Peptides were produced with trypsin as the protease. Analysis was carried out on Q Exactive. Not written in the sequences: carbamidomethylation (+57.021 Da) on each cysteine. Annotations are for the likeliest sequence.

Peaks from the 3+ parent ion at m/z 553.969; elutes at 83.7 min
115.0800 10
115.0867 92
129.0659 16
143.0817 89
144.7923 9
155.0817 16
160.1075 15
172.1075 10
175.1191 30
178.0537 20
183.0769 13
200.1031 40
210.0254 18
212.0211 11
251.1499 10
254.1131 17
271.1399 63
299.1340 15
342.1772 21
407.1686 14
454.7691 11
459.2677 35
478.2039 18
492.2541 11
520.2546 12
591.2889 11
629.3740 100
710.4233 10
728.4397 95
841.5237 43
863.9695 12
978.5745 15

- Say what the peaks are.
  115.0867,a2
129.0659,int. AG
143.0817,b2
155.0817,int. GP
172.1075,int. AQ-CO
175.1191,y1
200.1031,int. AQ
251.1499,int. HL
254.1131,b3-NH3
271.1399,b3
342.1772,b4
407.1686,int. GPDH
459.2677,y4
629.3740,y6
728.4397,y7
841.5237,y8

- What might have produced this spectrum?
  1) AAQAAGPDHLVGLGNLR | 99%

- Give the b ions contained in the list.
  b2, b3 and b4.